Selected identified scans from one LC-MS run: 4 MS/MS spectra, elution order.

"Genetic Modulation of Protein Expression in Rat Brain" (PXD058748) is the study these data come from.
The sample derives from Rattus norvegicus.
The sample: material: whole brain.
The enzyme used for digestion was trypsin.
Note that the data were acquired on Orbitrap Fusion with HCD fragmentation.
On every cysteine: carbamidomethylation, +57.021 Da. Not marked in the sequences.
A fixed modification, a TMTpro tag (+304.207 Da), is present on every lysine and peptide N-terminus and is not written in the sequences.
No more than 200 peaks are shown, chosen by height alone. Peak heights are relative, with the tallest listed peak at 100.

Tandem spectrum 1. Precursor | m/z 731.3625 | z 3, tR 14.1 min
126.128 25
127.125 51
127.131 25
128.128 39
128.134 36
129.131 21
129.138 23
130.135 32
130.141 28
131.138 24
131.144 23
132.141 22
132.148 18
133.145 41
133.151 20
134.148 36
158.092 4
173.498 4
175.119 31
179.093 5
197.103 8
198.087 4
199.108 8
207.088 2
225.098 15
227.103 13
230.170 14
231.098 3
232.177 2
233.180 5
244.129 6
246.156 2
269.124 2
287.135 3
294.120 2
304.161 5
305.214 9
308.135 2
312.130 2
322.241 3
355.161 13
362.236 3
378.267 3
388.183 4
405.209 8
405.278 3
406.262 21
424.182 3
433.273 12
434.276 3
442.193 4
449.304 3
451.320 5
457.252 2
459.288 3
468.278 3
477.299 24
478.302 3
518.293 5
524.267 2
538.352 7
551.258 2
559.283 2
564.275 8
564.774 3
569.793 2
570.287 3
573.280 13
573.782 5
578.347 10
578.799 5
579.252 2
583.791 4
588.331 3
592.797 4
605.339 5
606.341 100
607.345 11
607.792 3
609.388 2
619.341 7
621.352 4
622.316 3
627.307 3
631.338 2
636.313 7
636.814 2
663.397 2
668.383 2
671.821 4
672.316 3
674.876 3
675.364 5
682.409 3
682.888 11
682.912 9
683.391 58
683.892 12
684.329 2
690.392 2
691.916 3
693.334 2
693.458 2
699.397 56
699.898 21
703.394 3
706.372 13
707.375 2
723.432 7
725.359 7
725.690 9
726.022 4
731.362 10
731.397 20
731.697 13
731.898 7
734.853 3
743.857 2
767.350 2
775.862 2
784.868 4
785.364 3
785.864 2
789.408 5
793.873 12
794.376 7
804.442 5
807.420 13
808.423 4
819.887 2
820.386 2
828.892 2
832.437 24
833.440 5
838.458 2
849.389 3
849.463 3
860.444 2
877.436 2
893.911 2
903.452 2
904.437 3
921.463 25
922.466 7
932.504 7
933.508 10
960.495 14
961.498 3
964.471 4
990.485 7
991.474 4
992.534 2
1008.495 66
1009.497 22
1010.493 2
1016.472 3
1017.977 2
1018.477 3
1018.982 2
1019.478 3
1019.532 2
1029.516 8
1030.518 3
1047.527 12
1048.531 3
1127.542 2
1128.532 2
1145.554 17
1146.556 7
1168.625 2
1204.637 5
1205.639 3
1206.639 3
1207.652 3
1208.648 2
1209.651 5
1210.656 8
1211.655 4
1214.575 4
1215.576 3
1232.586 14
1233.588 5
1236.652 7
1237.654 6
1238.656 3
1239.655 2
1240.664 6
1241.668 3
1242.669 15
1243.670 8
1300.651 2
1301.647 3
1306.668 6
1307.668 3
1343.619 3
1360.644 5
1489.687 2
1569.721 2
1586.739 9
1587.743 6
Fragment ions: 175.119 [y1+ +R]; 304.161 [y2+ +E]; 405.209 [y3+ +T]; 518.293 [y4+ +L]; 619.341 [y5+ +T]; 706.372 [y6+ +S]; 807.420 [y7+ +T]; 921.463 [y8+ +N]; 1008.495 [y9+ +S]; 1145.554 [y10+ +H]; 573.280 [y10++]; 1232.586 [y11+ +S]; 1360.644 [y12+ +Q]; 1489.687 [y13+ +E]; 1586.739 [y14+ +P]; 793.873 [y14++]; 893.911 [y16++ +AE]; 406.262 [b1+ +T]; 477.299 [b2+ +A]; 606.341 [b3+ +E]; 703.394 [b4+ +P]; 832.437 [b5+ +E]; 960.495 [b6+ +Q]; 1047.527 [b7+ +S]; 592.797 [b8++ +H]; 636.313 [b9++ +S]; 693.334 [b10++ +N]; 743.857 [b11++ +T]; 158.092 [y1-NH3+]; 287.135 [y2-NH3+]; 388.183 [y3-NH3+]; 789.408 [y7-H2O+]; 903.452 [y8-H2O+]; 904.437 [y8-NH3+]; 990.485 [y9-H2O+]; 991.474 [y9-NH3+]; 1127.542 [y10-H2O+]; 564.275 [y10-H2O++]; 1214.575 [y11-H2O+]; 607.792 [y11-H2O++]; 1343.619 [y12-NH3+]; 671.821 [y12-H2O++]; 1569.721 [y14-NH3+]; 784.868 [y14-H2O++]; 849.389 [y15-H2O++]; 459.288 [b2-H2O+]; 588.331 [b3-H2O+]; 1029.516 [b7-H2O+]; 583.791 [b8-H2O++]; 627.307 [b9-H2O++]; 684.329 [b10-H2O++]; 734.853 [b11-H2O++]; 828.892 [b13-H2O++]; 378.267 [a1+]; 449.304 [a2+]; 578.347 [a3+]; 804.442 [a5+]; 932.504 [a6+]; 1019.532 [a7+]; 725.359 [precursor-H2O+++]; 731.362 [precursor+++]; 197.103 [int. SH-CO]; 199.108 [int. EP-CO]; 207.088 [int. SH-H2O]; 225.098 [int. SH]; 227.103 [int. EP]; 231.098 [int. TE]; 294.120 [int. SHS-H2O]; 312.130 [int. SHS]; 355.161 [int. PEQ]; 442.193 [int. PEQS]; 579.252 [int. PEQSH]; 305.214 [tag ion]; 126.128 [reporter]; 127.125 [reporter]; 127.131 [reporter]; 128.128 [reporter]; 128.134 [reporter]; 129.131 [reporter]; 129.138 [reporter]; 130.135 [reporter]; 130.141 [reporter]; 131.138 [reporter]; 131.144 [reporter]; 132.141 [reporter]; 132.148 [reporter]; 133.145 [reporter]; 133.151 [reporter]; 134.148 [reporter]; 478.302 [b2+ iso1]; 564.774 [y10-H2O++ iso1]; 573.782 [y10++ iso1]; 607.345 [b3+ iso1]; 636.814 [b9++ iso1]; 672.316 [y12-H2O++ iso1]; 707.375 [y6+ iso1]; 725.690 [precursor-H2O+++ iso1]; 726.022 [precursor-H2O+++ iso2]; 731.697 [precursor+++ iso1]; 785.364 [y14-H2O++ iso1]; 785.864 [y14-H2O++ iso2]; 794.376 [y14++ iso1]; 808.423 [y7+ iso1]; 833.440 [b5+ iso1]; 922.466 [y8+ iso1]; 961.498 [b6+ iso1]; 1009.497 [y9+ iso1]; 1010.493 [y9+ iso2]; 1030.518 [b7-H2O+ iso1]; 1048.531 [b7+ iso1]; 1146.556 [y10+ iso1]; 1215.576 [y11-H2O+ iso1]; 1233.588 [y11+ iso1]; 1587.743 [y14+ iso1]
Peptide: TAEPEQSHSNTSTLTER
Match probability: 99%
Modified residues: only the fixed ones
Backbone bonds with an ion: 16 of 16
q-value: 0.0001
Measured neutral mass: 2191.066 Da

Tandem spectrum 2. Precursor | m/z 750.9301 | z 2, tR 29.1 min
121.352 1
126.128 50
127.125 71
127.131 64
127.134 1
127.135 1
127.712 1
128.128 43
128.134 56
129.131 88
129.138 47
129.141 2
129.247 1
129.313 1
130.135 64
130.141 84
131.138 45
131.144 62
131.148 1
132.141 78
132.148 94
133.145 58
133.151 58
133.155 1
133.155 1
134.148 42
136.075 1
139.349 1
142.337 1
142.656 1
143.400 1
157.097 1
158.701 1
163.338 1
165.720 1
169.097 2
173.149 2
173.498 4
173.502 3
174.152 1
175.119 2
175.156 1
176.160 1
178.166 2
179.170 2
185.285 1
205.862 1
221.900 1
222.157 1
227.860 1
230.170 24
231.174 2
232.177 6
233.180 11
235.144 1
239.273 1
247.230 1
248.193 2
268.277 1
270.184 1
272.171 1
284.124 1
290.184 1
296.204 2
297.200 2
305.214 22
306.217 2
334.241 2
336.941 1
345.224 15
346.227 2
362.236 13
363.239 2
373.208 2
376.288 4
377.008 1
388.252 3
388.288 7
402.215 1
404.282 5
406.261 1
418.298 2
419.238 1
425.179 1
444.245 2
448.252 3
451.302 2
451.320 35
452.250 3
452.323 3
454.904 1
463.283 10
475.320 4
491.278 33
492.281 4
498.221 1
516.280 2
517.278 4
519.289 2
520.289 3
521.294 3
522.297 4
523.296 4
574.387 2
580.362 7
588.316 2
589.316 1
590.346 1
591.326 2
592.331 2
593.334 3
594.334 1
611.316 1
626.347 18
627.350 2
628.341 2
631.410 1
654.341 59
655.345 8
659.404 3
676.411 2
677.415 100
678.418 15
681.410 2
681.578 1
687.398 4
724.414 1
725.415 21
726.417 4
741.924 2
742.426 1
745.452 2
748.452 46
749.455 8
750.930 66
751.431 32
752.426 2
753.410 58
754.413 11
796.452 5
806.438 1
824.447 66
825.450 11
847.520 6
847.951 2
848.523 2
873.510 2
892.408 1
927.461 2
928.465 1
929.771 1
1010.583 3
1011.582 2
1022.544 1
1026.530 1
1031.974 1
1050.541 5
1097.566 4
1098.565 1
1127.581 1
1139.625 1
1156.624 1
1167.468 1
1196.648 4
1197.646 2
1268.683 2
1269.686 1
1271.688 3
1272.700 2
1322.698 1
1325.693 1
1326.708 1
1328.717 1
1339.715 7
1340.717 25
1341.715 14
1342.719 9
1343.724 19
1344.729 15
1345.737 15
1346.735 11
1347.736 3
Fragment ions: 175.119 [y1+ +R]; 345.224 [y3+ +IG]; 628.341 [y6+ +PAD]; 927.461 [y9+ +GNQ]; 1026.530 [y10+ +V]; 1097.566 [y11+ +A]; 404.282 [b1+ +V]; 475.320 [b2+ +A]; 574.387 [b3+ +V]; 631.410 [b4+ +G]; 745.452 [b5+ +N]; 873.510 [b6+ +Q]; 1156.624 [b9+ +PAD]; 611.316 [y6-NH3+]; 376.288 [a1+]; 741.924 [precursor-H2O++]; 750.930 [precursor++]; 305.214 [tag ion]; 126.128 [reporter]; 127.125 [reporter]; 127.131 [reporter]; 127.134 [reporter]; 127.135 [reporter]; 128.128 [reporter]; 128.134 [reporter]; 129.131 [reporter]; 129.138 [reporter]; 129.141 [reporter]; 130.135 [reporter]; 130.141 [reporter]; 131.138 [reporter]; 131.144 [reporter]; 131.148 [reporter]; 132.141 [reporter]; 132.148 [reporter]; 133.145 [reporter]; 133.151 [reporter]; 133.155 [reporter]; 133.155 [reporter]; 134.148 [reporter]; 306.217 [tag ion iso1]; 346.227 [y3+ iso1]; 742.426 [precursor-H2O++ iso1]; 751.431 [precursor++ iso1]; 928.465 [y9+ iso1]; 1098.565 [y11+ iso1]
Peptide: VAVGNQPADIGR
Match probability: 90%
Modified residues: only the fixed ones
Backbone bonds with an ion: 8 of 11
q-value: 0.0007
Measured neutral mass: 1499.846 Da

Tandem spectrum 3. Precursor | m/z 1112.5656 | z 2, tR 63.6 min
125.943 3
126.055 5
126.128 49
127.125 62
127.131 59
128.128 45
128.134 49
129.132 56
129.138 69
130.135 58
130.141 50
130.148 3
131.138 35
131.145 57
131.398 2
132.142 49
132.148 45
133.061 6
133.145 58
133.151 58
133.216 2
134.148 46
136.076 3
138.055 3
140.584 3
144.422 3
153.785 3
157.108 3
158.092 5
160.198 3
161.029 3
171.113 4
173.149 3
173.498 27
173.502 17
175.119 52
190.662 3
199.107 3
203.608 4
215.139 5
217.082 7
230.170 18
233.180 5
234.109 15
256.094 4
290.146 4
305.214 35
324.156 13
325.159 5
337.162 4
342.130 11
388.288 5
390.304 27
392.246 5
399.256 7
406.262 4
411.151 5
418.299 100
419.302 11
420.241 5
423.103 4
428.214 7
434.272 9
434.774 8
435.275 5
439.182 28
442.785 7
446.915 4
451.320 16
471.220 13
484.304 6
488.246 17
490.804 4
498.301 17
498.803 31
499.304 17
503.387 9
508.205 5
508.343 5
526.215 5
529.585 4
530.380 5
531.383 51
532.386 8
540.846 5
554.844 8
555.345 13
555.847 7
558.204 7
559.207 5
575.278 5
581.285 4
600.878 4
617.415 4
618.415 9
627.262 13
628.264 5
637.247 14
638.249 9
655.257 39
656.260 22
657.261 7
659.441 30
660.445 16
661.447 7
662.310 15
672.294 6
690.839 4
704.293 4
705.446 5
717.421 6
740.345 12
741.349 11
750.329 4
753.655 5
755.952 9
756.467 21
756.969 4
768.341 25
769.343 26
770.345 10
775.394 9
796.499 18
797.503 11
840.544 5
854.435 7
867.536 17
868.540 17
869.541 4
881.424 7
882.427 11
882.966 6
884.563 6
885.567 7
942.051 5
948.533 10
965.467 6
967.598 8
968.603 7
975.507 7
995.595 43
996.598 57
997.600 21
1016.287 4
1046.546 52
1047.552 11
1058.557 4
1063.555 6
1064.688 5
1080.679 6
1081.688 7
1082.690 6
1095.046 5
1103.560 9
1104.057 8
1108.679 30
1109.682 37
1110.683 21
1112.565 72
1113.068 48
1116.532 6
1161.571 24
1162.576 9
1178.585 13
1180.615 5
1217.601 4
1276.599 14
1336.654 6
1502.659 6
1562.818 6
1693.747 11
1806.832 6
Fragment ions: 175.119 [y1+ +R]; 290.146 [y2+ +D]; 488.246 [y4+ +PT]; 575.278 [y5+ +S]; 662.310 [y6+ +S]; 775.394 [y7+ +L]; 975.507 [y9+ +SI]; 1046.546 [y10+ +A]; 1161.571 [y11+ +D]; 581.285 [y11++]; 1276.599 [y12+ +D]; 1693.747 [y16+]; 1806.832 [y17+ +L]; 418.299 [b1+ +L]; 531.383 [b2+ +L]; 618.415 [b3+ +S]; 705.446 [b4+ +S]; 948.533 [b6+ +NE]; 1063.555 [b7+ +D]; 1178.585 [b8+ +D]; 1336.654 [b10+ +AS]; 1562.818 [b12+ +IL]; 157.108 [y1-H2O+]; 158.092 [y1-NH3+]; 471.220 [y4-NH3+]; 1502.659 [y14-NH3+]; 390.304 [a1+]; 503.387 [a2+]; 1103.560 [precursor-H2O++]; 1112.565 [precursor++]; 305.214 [tag ion]; 126.128 [reporter]; 127.125 [reporter]; 127.131 [reporter]; 128.128 [reporter]; 128.134 [reporter]; 129.132 [reporter]; 129.138 [reporter]; 130.135 [reporter]; 130.141 [reporter]; 130.148 [reporter]; 131.138 [reporter]; 131.145 [reporter]; 132.142 [reporter]; 132.148 [reporter]; 133.145 [reporter]; 133.151 [reporter]; 134.148 [reporter]; 419.302 [b1+ iso1]; 532.386 [b2+ iso1]; 1047.552 [y10+ iso1]; 1104.057 [precursor-H2O++ iso1]; 1113.068 [precursor++ iso1]; 1162.576 [y11+ iso1]
Peptide: LLSSNEDDASILSSPTDR
Match probability: 99%
Modified residues: only the fixed ones
Backbone bonds with an ion: 15 of 17
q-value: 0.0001
Species: Rattus norvegicus
Measured neutral mass: 2223.117 Da

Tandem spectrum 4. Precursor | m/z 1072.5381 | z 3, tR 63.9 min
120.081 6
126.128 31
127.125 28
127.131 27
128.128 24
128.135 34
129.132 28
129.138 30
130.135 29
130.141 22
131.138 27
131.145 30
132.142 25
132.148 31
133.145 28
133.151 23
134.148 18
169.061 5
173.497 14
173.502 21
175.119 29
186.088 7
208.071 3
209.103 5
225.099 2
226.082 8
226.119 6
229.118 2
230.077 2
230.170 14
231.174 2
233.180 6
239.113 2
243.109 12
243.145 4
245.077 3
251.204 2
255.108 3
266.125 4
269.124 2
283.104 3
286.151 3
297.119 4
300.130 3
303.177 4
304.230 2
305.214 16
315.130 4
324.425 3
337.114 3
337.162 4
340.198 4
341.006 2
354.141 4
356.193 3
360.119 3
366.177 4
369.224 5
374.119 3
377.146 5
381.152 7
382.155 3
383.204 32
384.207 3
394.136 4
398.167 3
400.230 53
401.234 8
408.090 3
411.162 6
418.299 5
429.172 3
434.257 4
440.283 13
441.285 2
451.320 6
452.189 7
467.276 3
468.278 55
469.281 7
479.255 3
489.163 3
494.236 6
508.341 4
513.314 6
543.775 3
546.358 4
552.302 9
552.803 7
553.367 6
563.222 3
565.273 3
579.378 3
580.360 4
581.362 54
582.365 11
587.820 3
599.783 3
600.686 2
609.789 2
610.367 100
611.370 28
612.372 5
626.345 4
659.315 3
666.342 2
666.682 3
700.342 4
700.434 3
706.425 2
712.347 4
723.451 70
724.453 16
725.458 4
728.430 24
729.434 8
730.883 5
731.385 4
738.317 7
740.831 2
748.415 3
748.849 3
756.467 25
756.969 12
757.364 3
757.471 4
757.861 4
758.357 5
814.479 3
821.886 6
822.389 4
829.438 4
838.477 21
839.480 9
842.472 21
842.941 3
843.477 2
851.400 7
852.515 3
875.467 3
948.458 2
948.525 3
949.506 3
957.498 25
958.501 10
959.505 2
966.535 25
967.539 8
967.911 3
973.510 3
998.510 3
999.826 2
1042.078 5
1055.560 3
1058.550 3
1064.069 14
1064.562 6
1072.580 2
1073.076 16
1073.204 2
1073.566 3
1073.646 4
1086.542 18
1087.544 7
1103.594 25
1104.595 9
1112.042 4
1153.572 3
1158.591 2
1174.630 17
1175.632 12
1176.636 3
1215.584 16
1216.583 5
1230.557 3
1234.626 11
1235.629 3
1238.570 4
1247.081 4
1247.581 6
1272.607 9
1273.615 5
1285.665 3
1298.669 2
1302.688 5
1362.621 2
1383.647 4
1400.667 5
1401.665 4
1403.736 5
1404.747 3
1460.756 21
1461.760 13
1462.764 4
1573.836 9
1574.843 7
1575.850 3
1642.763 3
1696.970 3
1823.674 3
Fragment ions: 175.119 [y1+ +R]; 303.177 [y2+ +Q]; 400.230 [y3+ +P]; 513.314 [y4+ +L]; 610.367 [y5+ +P]; 723.451 [y6+ +I]; 838.477 [y7+ +D]; 966.535 [y8+ +Q]; 1103.594 [y9+ +H]; 552.302 [y9++]; 1174.630 [y10+ +A]; 587.820 [y10++]; 1302.688 [y11+ +Q]; 1403.736 [y12+ +T]; 1460.756 [y13+ +G]; 730.883 [y13++]; 1573.836 [y14+ +L]; 468.278 [b1+ +Y]; 581.362 [b2+ +I]; 728.430 [b3+ +F]; 842.472 [b4+ +N]; 957.498 [b5+ +D]; 1086.542 [b6+ +E]; 1215.584 [b7+ +E]; 1272.607 [b8+ +G]; 1400.667 [b9+ +Q]; 1642.763 [b11+ +NQ]; 1247.081 [b19++]; 286.151 [y2-NH3+]; 383.204 [y3-NH3+]; 706.425 [y6-NH3+]; 948.525 [y8-H2O+]; 949.506 [y8-NH3+]; 1285.665 [y11-NH3+]; 842.941 [y15-NH3++]; 1383.647 [b9-NH3+]; 1238.570 [b19-NH3++]; 440.283 [a1+]; 553.367 [a2+]; 700.434 [a3+]; 814.479 [a4+]; 1058.550 [a6+]; 186.088 [int. GQ]; 209.103 [int. AH]; 226.119 [int. PQ]; 229.118 [int. DI]; 230.077 [int. ND]; 243.109 [int. QN]; 245.077 [int. DE]; 266.125 [int. HQ]; 297.119 [int. EGQ-H2O]; 300.130 [int. GQN]; 315.130 [int. EGQ]; 337.162 [int. QAH]; 356.193 [int. NQL]; 374.119 [int. DEE]; 377.146 [int. FND]; 381.152 [int. HQD]; 429.172 [int. EGQN]; 452.189 [int. AHQD]; 494.236 [int. HQDI]; 120.081 [imm. F]; 305.214 [tag ion]; 126.128 [reporter]; 127.125 [reporter]; 127.131 [reporter]; 128.128 [reporter]; 128.135 [reporter]; 129.132 [reporter]; 129.138 [reporter]; 130.135 [reporter]; 130.141 [reporter]; 131.138 [reporter]; 131.145 [reporter]; 132.142 [reporter]; 132.148 [reporter]; 133.145 [reporter]; 133.151 [reporter]; 134.148 [reporter]; 382.155 [int. HQD iso1]; 384.207 [y3-NH3+ iso1]; 401.234 [y3+ iso1]; 441.285 [a1+ iso1]; 469.281 [b1+ iso1]; 552.803 [y9++ iso1]; 582.365 [b2+ iso1]; 611.370 [y5+ iso1]; 612.372 [y5+ iso2]; 724.453 [y6+ iso1]; 725.458 [y6+ iso2]; 729.434 [b3+ iso1]; 731.385 [y13++ iso1]; 839.480 [y7+ iso1]; 843.477 [b4+ iso1]; 958.501 [b5+ iso1]; 959.505 [b5+ iso2]; 967.539 [y8+ iso1]; 1087.544 [b6+ iso1]; 1104.595 [y9+ iso1]; 1175.632 [y10+ iso1]; 1176.636 [y10+ iso2]; 1216.583 [b7+ iso1]; 1247.581 [b19++ iso1]; 1273.615 [b8+ iso1]; 1401.665 [b9+ iso1]; 1404.747 [y12+ iso1]; 1461.760 [y13+ iso1]; 1462.764 [y13+ iso2]; 1574.843 [y14+ iso1]; 1575.850 [y14+ iso2]
Peptide: YIFNDEEGQNQLGTQAHQDIPLPQR
Match probability: 99%
Modified residues: only the fixed ones
Backbone bonds with an ion: 23 of 24
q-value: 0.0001
Species: Rattus norvegicus
Measured neutral mass: 3214.592 Da